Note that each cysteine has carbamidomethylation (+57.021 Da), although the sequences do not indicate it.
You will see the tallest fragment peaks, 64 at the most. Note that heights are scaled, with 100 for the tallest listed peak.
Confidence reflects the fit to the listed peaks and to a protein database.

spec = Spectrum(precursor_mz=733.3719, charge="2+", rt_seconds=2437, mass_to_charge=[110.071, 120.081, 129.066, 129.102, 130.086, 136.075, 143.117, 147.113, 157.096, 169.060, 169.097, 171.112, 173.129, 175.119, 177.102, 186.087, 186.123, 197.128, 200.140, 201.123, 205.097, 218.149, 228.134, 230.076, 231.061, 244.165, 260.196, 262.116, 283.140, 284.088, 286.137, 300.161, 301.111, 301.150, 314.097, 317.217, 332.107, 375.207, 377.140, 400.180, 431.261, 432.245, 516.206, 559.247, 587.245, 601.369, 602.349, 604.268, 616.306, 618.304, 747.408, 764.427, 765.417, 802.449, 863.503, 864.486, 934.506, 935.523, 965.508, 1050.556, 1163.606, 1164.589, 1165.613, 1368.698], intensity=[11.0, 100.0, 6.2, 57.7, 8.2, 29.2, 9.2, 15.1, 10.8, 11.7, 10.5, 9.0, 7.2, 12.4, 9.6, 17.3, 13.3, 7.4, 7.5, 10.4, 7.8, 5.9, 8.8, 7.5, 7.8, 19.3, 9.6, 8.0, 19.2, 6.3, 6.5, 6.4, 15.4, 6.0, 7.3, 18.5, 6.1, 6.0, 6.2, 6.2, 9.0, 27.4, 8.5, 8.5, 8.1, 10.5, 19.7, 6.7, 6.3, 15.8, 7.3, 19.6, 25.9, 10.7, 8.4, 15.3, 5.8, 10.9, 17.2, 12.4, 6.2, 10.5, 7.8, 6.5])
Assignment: GQDSLYSIVQMPK
Probability: 99%
Calculated mass: 1464.7283 Da | Intensity explained: 27% | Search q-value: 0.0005
Marked peaks: 129.102 [y1-H2O], 130.086 [y1-NH3], 136.075 [immonium Y], 147.113 [y1], 169.060 [b2-NH3], 186.087 [b2], 244.165 [y2], 284.088 [b3-NH3], 301.111 [b3], 375.207 [y3], 802.449 [y7], 965.508 [y8], 1165.613 [y10]
Probable second peptide in the scan: VGFNDAVYGINGKL (2+), giving 157.096 [b2], 260.196 [y2], 317.217 [y3], 431.261 [y4], 601.369 [y6], 604.268 [b6], 764.427 [y7], 863.503 [y8], 1163.606 [y11]

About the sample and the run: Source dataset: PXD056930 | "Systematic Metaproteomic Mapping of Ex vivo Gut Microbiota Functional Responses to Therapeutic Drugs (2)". Digestion protease: trypsin. For these measurements the instrument was Orbitrap Exploris 480 and fragmentation was done by HCD.